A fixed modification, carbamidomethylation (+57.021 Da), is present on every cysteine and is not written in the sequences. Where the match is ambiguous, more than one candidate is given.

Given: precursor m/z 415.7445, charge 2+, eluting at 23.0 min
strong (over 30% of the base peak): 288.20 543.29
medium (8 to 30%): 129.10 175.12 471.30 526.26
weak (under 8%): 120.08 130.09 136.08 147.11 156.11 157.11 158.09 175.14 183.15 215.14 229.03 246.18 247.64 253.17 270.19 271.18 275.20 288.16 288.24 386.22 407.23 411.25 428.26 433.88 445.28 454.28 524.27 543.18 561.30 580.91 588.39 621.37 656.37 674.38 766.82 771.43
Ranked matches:
* RLSADIR (0.98)
PTMs: none | Elemental formula: C34H63N13O11 | Cleavages seen: 5 of 6 | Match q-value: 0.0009 | Species: Homo sapiens | Precursor neutral mass: 829.474 Da | Order not shown by the fragments: S3-A4
Marked peaks: y2+ at 288.20 | b5+ at 543.29 | y1+ at 175.12 | b5-NH3+ at 526.26 | y2-NH3+ at 271.18 | precursor-NH3++ at 407.23 | y5+ at 561.30 | y6+ at 674.38 | y1-NH3+ at 158.09 | b6+ at 656.37 | b4+ at 428.26 | b2-NH3+ at 253.17 | b2+ at 270.19 | y1-H2O+ at 157.11

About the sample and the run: Material from Homo sapiens was analysed. Sample conditions: material: frontal cortex; clinical group: Alzheimer's disease. Proteolytic enzyme: trypsin. The measurements used Orbitrap Eclipse as the mass spectrometer and HCD for fragmentation.